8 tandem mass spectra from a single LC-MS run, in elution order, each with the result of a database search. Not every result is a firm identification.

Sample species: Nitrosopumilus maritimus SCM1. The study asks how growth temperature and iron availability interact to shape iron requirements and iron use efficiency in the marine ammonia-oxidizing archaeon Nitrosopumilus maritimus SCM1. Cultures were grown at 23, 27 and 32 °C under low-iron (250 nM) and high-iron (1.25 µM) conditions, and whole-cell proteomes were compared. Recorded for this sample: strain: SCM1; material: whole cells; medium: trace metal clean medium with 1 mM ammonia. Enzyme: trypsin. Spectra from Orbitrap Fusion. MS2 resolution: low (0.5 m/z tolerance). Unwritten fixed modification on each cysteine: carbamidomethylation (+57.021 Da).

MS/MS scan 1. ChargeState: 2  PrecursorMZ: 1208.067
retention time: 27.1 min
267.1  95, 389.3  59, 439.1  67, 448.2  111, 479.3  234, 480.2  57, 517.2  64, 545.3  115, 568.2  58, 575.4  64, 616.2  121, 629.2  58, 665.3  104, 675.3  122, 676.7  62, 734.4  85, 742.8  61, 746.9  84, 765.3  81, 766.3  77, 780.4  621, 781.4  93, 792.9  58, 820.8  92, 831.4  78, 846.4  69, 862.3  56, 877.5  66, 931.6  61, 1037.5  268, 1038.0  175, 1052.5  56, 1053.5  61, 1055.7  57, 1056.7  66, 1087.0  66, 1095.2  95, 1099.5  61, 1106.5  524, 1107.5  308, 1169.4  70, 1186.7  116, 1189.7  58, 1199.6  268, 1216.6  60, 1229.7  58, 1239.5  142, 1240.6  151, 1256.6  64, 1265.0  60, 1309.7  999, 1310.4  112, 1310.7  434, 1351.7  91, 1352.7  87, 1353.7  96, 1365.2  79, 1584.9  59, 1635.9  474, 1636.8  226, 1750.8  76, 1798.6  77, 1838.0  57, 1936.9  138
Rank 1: LVEHGEDPNDPGGYFIINGSER
Conf.: 0.90
Bonds covered: 9 of 21
Order taken from the database: L1-E3, G5-E6, N9-D10, P11-I16, I17-N18, G19-S20, E21-R22
What each peak is:
267.1  95 = unassigned, 389.3  59 = unassigned, 439.1  67 = unassigned, 448.2  111 = y4, 479.3  234 = b4, 480.2  57 = b4 13C, 517.2  64 = unassigned, 545.3  115 = y5-NH3, 568.2  58 = unassigned, 575.4  64 = unassigned, 616.2  121 = unassigned, 629.2  58 = unassigned, 665.3  104 = b6, 675.3  122 = y6, 676.7  62 = unassigned, 734.4  85 = unassigned, 742.8  61 = unassigned, 746.9  84 = unassigned, 765.3  81 = unassigned, 766.3  77 = unassigned, 780.4  621 = b7, 781.4  93 = b7 13C, 792.9  58 = unassigned, 820.8  92 = unassigned, 831.4  78 = unassigned, 846.4  69 = unassigned, 862.3  56 = unassigned, 877.5  66 = b8, 931.6  61 = y17-H2O^2+, 1037.5  268 = y19^2+, 1038.0  175 = unassigned, 1052.5  56 = unassigned, 1053.5  61 = unassigned, 1055.7  57 = unassigned, 1056.7  66 = b20^2+, 1087.0  66 = unassigned, 1095.2  95 = unassigned, 1099.5  61 = unassigned, 1106.5  524 = b10, 1107.5  308 = b10 13C, 1169.4  70 = unassigned, 1186.7  116 = unassigned, 1189.7  58 = unassigned, 1199.6  268 = unassigned, 1216.6  60 = unassigned, 1229.7  58 = unassigned, 1239.5  142 = unassigned, 1240.6  151 = unassigned, 1256.6  64 = unassigned, 1265.0  60 = unassigned, 1309.7  999 = y12, 1310.4  112 = unassigned, 1310.7  434 = unassigned, 1351.7  91 = unassigned, 1352.7  87 = unassigned, 1353.7  96 = unassigned, 1365.2  79 = unassigned, 1584.9  59 = unassigned, 1635.9  474 = y15, 1636.8  226 = y15 13C, 1750.8  76 = y16, 1798.6  77 = unassigned, 1838.0  57 = unassigned, 1936.9  138 = y18

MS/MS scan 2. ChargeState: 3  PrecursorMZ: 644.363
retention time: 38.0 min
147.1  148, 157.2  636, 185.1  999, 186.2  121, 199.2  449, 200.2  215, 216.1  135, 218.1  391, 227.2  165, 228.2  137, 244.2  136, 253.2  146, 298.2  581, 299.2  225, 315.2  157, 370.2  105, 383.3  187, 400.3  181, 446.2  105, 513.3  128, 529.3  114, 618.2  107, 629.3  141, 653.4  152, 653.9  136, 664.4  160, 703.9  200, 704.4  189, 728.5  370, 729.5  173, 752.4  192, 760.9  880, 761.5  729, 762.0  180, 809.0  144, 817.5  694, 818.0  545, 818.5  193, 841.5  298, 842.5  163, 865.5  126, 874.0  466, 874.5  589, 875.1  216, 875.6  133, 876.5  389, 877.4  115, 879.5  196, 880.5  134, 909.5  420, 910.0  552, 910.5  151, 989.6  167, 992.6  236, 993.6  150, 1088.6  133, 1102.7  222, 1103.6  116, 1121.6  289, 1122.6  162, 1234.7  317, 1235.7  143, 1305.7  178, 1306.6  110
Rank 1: IALINTALEISKTETDAK
Conf.: 0.99
Bonds covered: 13 of 17
Order taken from the database: S11-K12, T13-D16
What each peak is:
147.1  148 = y1, 157.2  636 = a2, 185.1  999 = b2, 186.2  121 = unassigned, 199.2  449 = unassigned, 200.2  215 = unassigned, 216.1  135 = unassigned, 218.1  391 = y2, 227.2  165 = unassigned, 228.2  137 = unassigned, 244.2  136 = unassigned, 253.2  146 = unassigned, 298.2  581 = b3, 299.2  225 = unassigned, 315.2  157 = y3-H2O, 370.2  105 = unassigned, 383.3  187 = a4, 400.3  181 = unassigned, 446.2  105 = unassigned, 513.3  128 = unassigned, 529.3  114 = unassigned, 618.2  107 = y11^2+, 629.3  141 = unassigned, 653.4  152 = y12^2+, 653.9  136 = unassigned, 664.4  160 = y6, 703.9  200 = y13^2+, 704.4  189 = unassigned, 728.5  370 = unassigned, 729.5  173 = unassigned, 752.4  192 = unassigned, 760.9  880 = y14^2+, 761.5  729 = unassigned, 762.0  180 = unassigned, 809.0  144 = unassigned, 817.5  694 = y15^2+, 818.0  545 = unassigned, 818.5  193 = unassigned, 841.5  298 = unassigned, 842.5  163 = unassigned, 865.5  126 = unassigned, 874.0  466 = y16^2+, 874.5  589 = unassigned, 875.1  216 = unassigned, 875.6  133 = unassigned, 876.5  389 = unassigned, 877.4  115 = unassigned, 879.5  196 = y8, 880.5  134 = y8 13C, 909.5  420 = y17^2+, 910.0  552 = unassigned, 910.5  151 = unassigned, 989.6  167 = unassigned, 992.6  236 = y9, 993.6  150 = y9 13C, 1088.6  133 = unassigned, 1102.7  222 = unassigned, 1103.6  116 = unassigned, 1121.6  289 = y10, 1122.6  162 = y10 13C, 1234.7  317 = y11, 1235.7  143 = y11 13C, 1305.7  178 = y12, 1306.6  110 = y12 13C

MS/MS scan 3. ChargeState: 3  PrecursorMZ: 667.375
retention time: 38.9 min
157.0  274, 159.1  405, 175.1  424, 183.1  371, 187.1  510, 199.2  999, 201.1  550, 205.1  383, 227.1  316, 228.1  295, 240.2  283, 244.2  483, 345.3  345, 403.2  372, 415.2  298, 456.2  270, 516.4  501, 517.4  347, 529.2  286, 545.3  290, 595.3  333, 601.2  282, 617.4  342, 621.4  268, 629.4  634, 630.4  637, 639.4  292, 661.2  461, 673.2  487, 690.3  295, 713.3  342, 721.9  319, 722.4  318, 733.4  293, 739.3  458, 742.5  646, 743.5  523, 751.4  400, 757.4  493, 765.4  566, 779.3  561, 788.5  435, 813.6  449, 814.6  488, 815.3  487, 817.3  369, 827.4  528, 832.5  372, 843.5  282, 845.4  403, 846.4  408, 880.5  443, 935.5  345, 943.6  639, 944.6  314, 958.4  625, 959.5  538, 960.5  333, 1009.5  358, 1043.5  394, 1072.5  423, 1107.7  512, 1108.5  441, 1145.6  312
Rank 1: YAINAIDVPVISESVGKPK
Conf.: 0.90
Bonds covered: 4 of 18
Order taken from the database: Y1-I3, N4-P9, I11-K17, P18-K19
What each peak is:
157.0  274 = unassigned, 159.1  405 = unassigned, 175.1  424 = unassigned, 183.1  371 = unassigned, 187.1  510 = unassigned, 199.2  999 = unassigned, 201.1  550 = unassigned, 205.1  383 = unassigned, 227.1  316 = unassigned, 228.1  295 = unassigned, 240.2  283 = unassigned, 244.2  483 = y2, 345.3  345 = unassigned, 403.2  372 = unassigned, 415.2  298 = unassigned, 456.2  270 = unassigned, 516.4  501 = unassigned, 517.4  347 = unassigned, 529.2  286 = b10^2+, 545.3  290 = unassigned, 595.3  333 = unassigned, 601.2  282 = unassigned, 617.4  342 = unassigned, 621.4  268 = unassigned, 629.4  634 = unassigned, 630.4  637 = unassigned, 639.4  292 = unassigned, 661.2  461 = unassigned, 673.2  487 = unassigned, 690.3  295 = unassigned, 713.3  342 = unassigned, 721.9  319 = unassigned, 722.4  318 = unassigned, 733.4  293 = a7, 739.3  458 = unassigned, 742.5  646 = unassigned, 743.5  523 = unassigned, 751.4  400 = unassigned, 757.4  493 = unassigned, 765.4  566 = unassigned, 779.3  561 = unassigned, 788.5  435 = unassigned, 813.6  449 = unassigned, 814.6  488 = unassigned, 815.3  487 = unassigned, 817.3  369 = unassigned, 827.4  528 = y16^2+, 832.5  372 = unassigned, 843.5  282 = b8-NH3, 845.4  403 = unassigned, 846.4  408 = unassigned, 880.5  443 = unassigned, 935.5  345 = unassigned, 943.6  639 = unassigned, 944.6  314 = unassigned, 958.4  625 = unassigned, 959.5  538 = unassigned, 960.5  333 = unassigned, 1009.5  358 = unassigned, 1043.5  394 = y10, 1072.5  423 = unassigned, 1107.7  512 = unassigned, 1108.5  441 = unassigned, 1145.6  312 = unassigned

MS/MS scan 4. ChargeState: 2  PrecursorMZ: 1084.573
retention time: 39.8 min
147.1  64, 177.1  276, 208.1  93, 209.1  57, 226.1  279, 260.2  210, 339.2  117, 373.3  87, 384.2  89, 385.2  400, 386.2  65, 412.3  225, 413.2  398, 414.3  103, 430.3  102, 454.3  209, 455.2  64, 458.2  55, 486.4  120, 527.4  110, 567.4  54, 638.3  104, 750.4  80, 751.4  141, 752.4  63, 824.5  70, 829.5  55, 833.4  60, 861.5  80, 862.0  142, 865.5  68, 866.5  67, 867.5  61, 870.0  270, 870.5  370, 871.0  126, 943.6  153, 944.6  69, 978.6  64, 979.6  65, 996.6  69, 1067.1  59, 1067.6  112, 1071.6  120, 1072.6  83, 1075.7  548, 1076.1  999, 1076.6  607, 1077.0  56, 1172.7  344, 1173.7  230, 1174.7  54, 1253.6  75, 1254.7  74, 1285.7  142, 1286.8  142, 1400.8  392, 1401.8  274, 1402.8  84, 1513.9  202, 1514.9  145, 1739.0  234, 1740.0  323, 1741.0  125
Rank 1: QPGFPQIDITQNNNDLIIK
Conf.: 0.99
Bonds covered: 14 of 18
Order taken from the database: Q1-P2, G3-F4, N13-D15
What each peak is:
147.1  64 = y1, 177.1  276 = unassigned, 208.1  93 = b2-H2O, 209.1  57 = unassigned, 226.1  279 = b2, 260.2  210 = y2, 339.2  117 = unassigned, 373.3  87 = y3, 384.2  89 = unassigned, 385.2  400 = unassigned, 386.2  65 = unassigned, 412.3  225 = b4-H2O, 413.2  398 = b4-NH3, 414.3  103 = b4-NH3 13C, 430.3  102 = b4, 454.3  209 = unassigned, 455.2  64 = unassigned, 458.2  55 = unassigned, 486.4  120 = y4, 527.4  110 = b5, 567.4  54 = unassigned, 638.3  104 = b6-NH3, 750.4  80 = b7-H2O, 751.4  141 = b7-NH3, 752.4  63 = b7-NH3 13C, 824.5  70 = unassigned, 829.5  55 = y7, 833.4  60 = unassigned, 861.5  80 = unassigned, 862.0  142 = unassigned, 865.5  68 = b8-H2O, 866.5  67 = unassigned, 867.5  61 = unassigned, 870.0  270 = y15^2+, 870.5  370 = unassigned, 871.0  126 = unassigned, 943.6  153 = y8, 944.6  69 = y8 13C, 978.6  64 = b9-H2O, 979.6  65 = b9-NH3, 996.6  69 = b9, 1067.1  59 = unassigned, 1067.6  112 = unassigned, 1071.6  120 = y9, 1072.6  83 = y9 13C, 1075.7  548 = precursor-H2O^2+, 1076.1  999 = unassigned, 1076.6  607 = unassigned, 1077.0  56 = unassigned, 1172.7  344 = y10, 1173.7  230 = y10 13C, 1174.7  54 = unassigned, 1253.6  75 = unassigned, 1254.7  74 = unassigned, 1285.7  142 = y11, 1286.8  142 = y11 13C, 1400.8  392 = y12, 1401.8  274 = y12 13C, 1402.8  84 = unassigned, 1513.9  202 = y13, 1514.9  145 = y13 13C, 1739.0  234 = y15, 1740.0  323 = unassigned, 1741.0  125 = unassigned

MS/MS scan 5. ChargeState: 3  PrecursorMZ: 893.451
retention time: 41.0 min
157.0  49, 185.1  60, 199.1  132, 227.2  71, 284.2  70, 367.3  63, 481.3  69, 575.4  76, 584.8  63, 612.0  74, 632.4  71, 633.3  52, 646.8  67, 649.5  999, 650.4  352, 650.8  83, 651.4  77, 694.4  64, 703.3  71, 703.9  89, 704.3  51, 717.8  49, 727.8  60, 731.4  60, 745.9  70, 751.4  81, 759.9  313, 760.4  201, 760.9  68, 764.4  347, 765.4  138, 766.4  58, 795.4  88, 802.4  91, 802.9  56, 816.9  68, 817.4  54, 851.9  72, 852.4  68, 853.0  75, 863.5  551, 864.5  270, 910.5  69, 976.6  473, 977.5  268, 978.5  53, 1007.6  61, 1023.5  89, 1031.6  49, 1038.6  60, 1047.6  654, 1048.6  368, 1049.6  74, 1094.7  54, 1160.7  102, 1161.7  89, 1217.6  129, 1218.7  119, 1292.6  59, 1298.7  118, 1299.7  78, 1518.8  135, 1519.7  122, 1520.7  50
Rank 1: LIGMDQHVLSGM[Oxidation]YGIAIVDPANGYK
Conf.: 0.60
Alternative assignments: LIGM[Oxidation]DQHVLSGMYGIAIVDPANGYK (prob. 0.40)
The peaks do not settle the modification site.
What each peak is for the first candidate:
157.0  49 = unassigned, 185.1  60 = unassigned, 199.1  132 = a2 or b4-H2O^2+, 227.2  71 = b2, 284.2  70 = b3, 367.3  63 = y3, 481.3  69 = y4, 575.4  76 = unassigned, 584.8  63 = unassigned, 612.0  74 = unassigned, 632.4  71 = y6-NH3, 633.3  52 = unassigned, 646.8  67 = unassigned, 649.5  999 = y6, 650.4  352 = y6 13C, 650.8  83 = unassigned, 651.4  77 = unassigned, 694.4  64 = unassigned, 703.3  71 = unassigned, 703.9  89 = unassigned, 704.3  51 = unassigned, 717.8  49 = unassigned, 727.8  60 = unassigned, 731.4  60 = b13^2+, 745.9  70 = unassigned, 751.4  81 = unassigned, 759.9  313 = b14^2+, 760.4  201 = unassigned, 760.9  68 = unassigned, 764.4  347 = y7, 765.4  138 = y7 13C, 766.4  58 = unassigned, 795.4  88 = b7, 802.4  91 = unassigned, 802.9  56 = unassigned, 816.9  68 = unassigned, 817.4  54 = unassigned, 851.9  72 = b16^2+, 852.4  68 = unassigned, 853.0  75 = unassigned, 863.5  551 = y8, 864.5  270 = y8 13C, 910.5  69 = unassigned, 976.6  473 = y9, 977.5  268 = y9 13C, 978.5  53 = unassigned, 1007.6  61 = b9, 1023.5  89 = unassigned, 1031.6  49 = unassigned, 1038.6  60 = unassigned, 1047.6  654 = y10, 1048.6  368 = y10 13C, 1049.6  74 = unassigned, 1094.7  54 = b10, 1160.7  102 = y11, 1161.7  89 = y11 13C, 1217.6  129 = y12 or y23-H2O^2+, 1218.7  119 = unassigned, 1292.6  59 = unassigned, 1298.7  118 = b12, 1299.7  78 = b12 13C, 1518.8  135 = b14, 1519.7  122 = b14 13C, 1520.7  50 = unassigned

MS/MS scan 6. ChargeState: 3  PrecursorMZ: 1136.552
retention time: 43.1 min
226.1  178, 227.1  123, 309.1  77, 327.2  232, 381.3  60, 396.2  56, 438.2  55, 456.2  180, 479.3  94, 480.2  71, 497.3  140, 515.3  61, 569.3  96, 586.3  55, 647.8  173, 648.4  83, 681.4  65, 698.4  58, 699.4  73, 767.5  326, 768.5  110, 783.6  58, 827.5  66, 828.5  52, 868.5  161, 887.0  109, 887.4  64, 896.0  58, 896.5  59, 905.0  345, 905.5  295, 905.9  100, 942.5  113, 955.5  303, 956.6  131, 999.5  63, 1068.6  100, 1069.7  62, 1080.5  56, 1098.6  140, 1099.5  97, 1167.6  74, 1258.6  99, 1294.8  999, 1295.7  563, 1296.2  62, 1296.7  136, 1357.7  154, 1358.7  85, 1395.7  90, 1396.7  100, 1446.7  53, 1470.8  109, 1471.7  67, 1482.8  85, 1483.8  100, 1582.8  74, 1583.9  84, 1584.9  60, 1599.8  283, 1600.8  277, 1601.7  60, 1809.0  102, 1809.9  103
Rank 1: CGPGTILQDGVCVLEPQTSTPEISTPTSTSFK
Conf.: 0.99
Bonds covered: 20 of 31
Order taken from the database: C1-I6, P16-Q17, P21-E22, P26-T27, S28-T29, S30-K32
What each peak is:
226.1  178 = unassigned, 227.1  123 = unassigned, 309.1  77 = unassigned, 327.2  232 = unassigned, 381.3  60 = y3, 396.2  56 = unassigned, 438.2  55 = unassigned, 456.2  180 = b5-NH3, 479.3  94 = unassigned, 480.2  71 = unassigned, 497.3  140 = unassigned, 515.3  61 = unassigned, 569.3  96 = y5, 586.3  55 = b6, 647.8  173 = y12^2+, 648.4  83 = unassigned, 681.4  65 = b7-H2O, 698.4  58 = y13^2+, 699.4  73 = b7, 767.5  326 = y7, 768.5  110 = y7 13C, 783.6  58 = unassigned, 827.5  66 = b8, 828.5  52 = unassigned, 868.5  161 = y8, 887.0  109 = unassigned, 887.4  64 = unassigned, 896.0  58 = y17-H2O^2+, 896.5  59 = unassigned, 905.0  345 = y17^2+, 905.5  295 = unassigned, 905.9  100 = unassigned, 942.5  113 = b9, 955.5  303 = y9, 956.6  131 = y9 13C, 999.5  63 = b10, 1068.6  100 = y10, 1069.7  62 = y10 13C, 1080.5  56 = b11-H2O, 1098.6  140 = b11, 1099.5  97 = b11 13C, 1167.6  74 = unassigned, 1258.6  99 = b12, 1294.8  999 = y12, 1295.7  563 = y12 13C, 1296.2  62 = unassigned, 1296.7  136 = unassigned, 1357.7  154 = b13, 1358.7  85 = b13 13C, 1395.7  90 = y13, 1396.7  100 = unassigned, 1446.7  53 = unassigned, 1470.8  109 = b14, 1471.7  67 = b14 13C, 1482.8  85 = y14, 1483.8  100 = unassigned, 1582.8  74 = b15-NH3, 1583.9  84 = y15, 1584.9  60 = y15 13C, 1599.8  283 = b15, 1600.8  277 = b15 13C, 1601.7  60 = unassigned, 1809.0  102 = y17, 1809.9  103 = y17 13C

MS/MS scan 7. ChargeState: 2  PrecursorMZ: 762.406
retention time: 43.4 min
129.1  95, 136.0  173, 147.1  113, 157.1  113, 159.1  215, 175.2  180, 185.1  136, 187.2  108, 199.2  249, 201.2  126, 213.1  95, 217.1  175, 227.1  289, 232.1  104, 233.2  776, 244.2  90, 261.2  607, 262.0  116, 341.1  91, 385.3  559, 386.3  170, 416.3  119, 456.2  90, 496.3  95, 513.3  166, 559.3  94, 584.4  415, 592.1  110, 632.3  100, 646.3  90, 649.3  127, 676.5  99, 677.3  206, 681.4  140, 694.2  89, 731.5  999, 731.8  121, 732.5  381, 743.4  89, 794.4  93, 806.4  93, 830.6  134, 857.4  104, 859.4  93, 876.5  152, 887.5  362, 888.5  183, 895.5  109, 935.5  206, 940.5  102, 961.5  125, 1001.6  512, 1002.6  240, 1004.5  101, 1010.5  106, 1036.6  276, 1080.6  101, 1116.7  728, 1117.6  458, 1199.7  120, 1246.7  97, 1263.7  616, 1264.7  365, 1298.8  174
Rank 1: FLFDNGVFAQPIR
Conf.: 0.99
Bonds covered: 10 of 12
Order taken from the database: F1-L2, P11-I12
What each peak is:
129.1  95 = unassigned, 136.0  173 = unassigned, 147.1  113 = unassigned, 157.1  113 = y1-H2O, 159.1  215 = unassigned, 175.2  180 = y1, 185.1  136 = unassigned, 187.2  108 = unassigned, 199.2  249 = unassigned, 201.2  126 = unassigned, 213.1  95 = unassigned, 217.1  175 = unassigned, 227.1  289 = unassigned, 232.1  104 = unassigned, 233.2  776 = a2, 244.2  90 = unassigned, 261.2  607 = b2, 262.0  116 = unassigned, 341.1  91 = unassigned, 385.3  559 = y3, 386.3  170 = y3 13C, 416.3  119 = unassigned, 456.2  90 = unassigned, 496.3  95 = y4-NH3, 513.3  166 = y4, 559.3  94 = unassigned, 584.4  415 = y5, 592.1  110 = unassigned, 632.3  100 = y11^2+, 646.3  90 = unassigned, 649.3  127 = unassigned, 676.5  99 = unassigned, 677.3  206 = b6-NH3, 681.4  140 = unassigned, 694.2  89 = unassigned, 731.5  999 = y6, 731.8  121 = unassigned, 732.5  381 = unassigned, 743.4  89 = unassigned, 794.4  93 = unassigned, 806.4  93 = unassigned, 830.6  134 = y7, 857.4  104 = unassigned, 859.4  93 = unassigned, 876.5  152 = unassigned, 887.5  362 = y8, 888.5  183 = y8 13C, 895.5  109 = unassigned, 935.5  206 = unassigned, 940.5  102 = b8, 961.5  125 = unassigned, 1001.6  512 = y9, 1002.6  240 = y9 13C, 1004.5  101 = unassigned, 1010.5  106 = unassigned, 1036.6  276 = unassigned, 1080.6  101 = unassigned, 1116.7  728 = y10, 1117.6  458 = y10 13C, 1199.7  120 = unassigned, 1246.7  97 = y11-NH3, 1263.7  616 = y11, 1264.7  365 = y11 13C, 1298.8  174 = unassigned

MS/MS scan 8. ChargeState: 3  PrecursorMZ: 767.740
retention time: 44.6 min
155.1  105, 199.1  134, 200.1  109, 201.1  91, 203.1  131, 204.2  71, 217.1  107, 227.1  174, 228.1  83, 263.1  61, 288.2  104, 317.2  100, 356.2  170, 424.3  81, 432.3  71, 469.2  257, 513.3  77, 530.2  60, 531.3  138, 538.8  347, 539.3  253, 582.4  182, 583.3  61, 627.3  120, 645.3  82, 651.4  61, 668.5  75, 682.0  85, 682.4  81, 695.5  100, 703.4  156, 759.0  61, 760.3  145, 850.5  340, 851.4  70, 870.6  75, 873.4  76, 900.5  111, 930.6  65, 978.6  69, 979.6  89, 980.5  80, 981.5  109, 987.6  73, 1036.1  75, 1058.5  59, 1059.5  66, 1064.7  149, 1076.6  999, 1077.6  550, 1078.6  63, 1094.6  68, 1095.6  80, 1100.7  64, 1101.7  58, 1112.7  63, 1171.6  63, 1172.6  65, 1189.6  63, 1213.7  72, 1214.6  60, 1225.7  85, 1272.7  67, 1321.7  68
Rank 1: LNQLILSESNLPEFGDVDIGK
Conf.: 0.99
Bonds covered: 13 of 20
Order taken from the database: L1-Q3, E8-N10, G15-D16, I19-K21
What each peak is:
155.1  105 = unassigned, 199.1  134 = unassigned, 200.1  109 = unassigned, 201.1  91 = unassigned, 203.1  131 = unassigned, 204.2  71 = unassigned, 217.1  107 = unassigned, 227.1  174 = unassigned, 228.1  83 = unassigned, 263.1  61 = unassigned, 288.2  104 = unassigned, 317.2  100 = y3, 356.2  170 = b3, 424.3  81 = unassigned, 432.3  71 = y4, 469.2  257 = b4, 513.3  77 = y5-H2O, 530.2  60 = unassigned, 531.3  138 = y5, 538.8  347 = y10^2+, 539.3  253 = unassigned, 582.4  182 = b5, 583.3  61 = b5 13C, 627.3  120 = unassigned, 645.3  82 = unassigned, 651.4  61 = unassigned, 668.5  75 = unassigned, 682.0  85 = unassigned, 682.4  81 = unassigned, 695.5  100 = b6, 703.4  156 = y7, 759.0  61 = unassigned, 760.3  145 = y14^2+, 850.5  340 = y8, 851.4  70 = unassigned, 870.6  75 = unassigned, 873.4  76 = unassigned, 900.5  111 = unassigned, 930.6  65 = unassigned, 978.6  69 = unassigned, 979.6  89 = y9, 980.5  80 = unassigned, 981.5  109 = b9-NH3, 987.6  73 = unassigned, 1036.1  75 = unassigned, 1058.5  59 = y10-H2O, 1059.5  66 = y10-NH3, 1064.7  149 = unassigned, 1076.6  999 = y10, 1077.6  550 = y10 13C, 1078.6  63 = unassigned, 1094.6  68 = unassigned, 1095.6  80 = b10-NH3, 1100.7  64 = unassigned, 1101.7  58 = unassigned, 1112.7  63 = b10, 1171.6  63 = y11-H2O, 1172.6  65 = unassigned, 1189.6  63 = y11, 1213.7  72 = unassigned, 1214.6  60 = unassigned, 1225.7  85 = b11, 1272.7  67 = unassigned, 1321.7  68 = unassigned